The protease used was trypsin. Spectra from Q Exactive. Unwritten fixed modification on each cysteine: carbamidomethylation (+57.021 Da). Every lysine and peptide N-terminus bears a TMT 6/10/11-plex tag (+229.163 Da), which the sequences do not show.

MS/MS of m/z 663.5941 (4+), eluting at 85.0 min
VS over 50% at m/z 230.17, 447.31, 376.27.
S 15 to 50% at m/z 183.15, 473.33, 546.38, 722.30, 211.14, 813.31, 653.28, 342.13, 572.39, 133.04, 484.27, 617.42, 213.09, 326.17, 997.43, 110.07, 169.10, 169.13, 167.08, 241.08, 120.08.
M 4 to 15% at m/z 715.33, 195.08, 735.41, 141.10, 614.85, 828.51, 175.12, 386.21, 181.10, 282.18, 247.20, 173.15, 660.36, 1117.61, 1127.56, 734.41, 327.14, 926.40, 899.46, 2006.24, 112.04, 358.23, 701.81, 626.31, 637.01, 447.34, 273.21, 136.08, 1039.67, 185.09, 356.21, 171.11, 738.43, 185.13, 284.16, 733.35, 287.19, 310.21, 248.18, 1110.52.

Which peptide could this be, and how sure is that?
* GS(ph)QACLAIDPLVGEEGGAAVAK, 99%

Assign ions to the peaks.
m/z 376.27: y1
m/z 447.31: y2
m/z 546.38: y3
m/z 617.42: y4
m/z 1117.61: y10
m/z 287.19: b1
m/z 653.28: b4
m/z 813.31: b5
m/z 926.40: b6
m/z 997.43: b7
m/z 1110.52: b8
m/z 356.21: b2-H3PO4
m/z 484.27: b3-H3PO4
m/z 715.33: b5-H3PO4
m/z 899.46: b7-H3PO4
m/z 1127.56: b9-H3PO4
m/z 310.21: int(PLV)
m/z 326.17: int(IDP)
m/z 133.04: imm(C(cam))
m/z 230.17: tag ion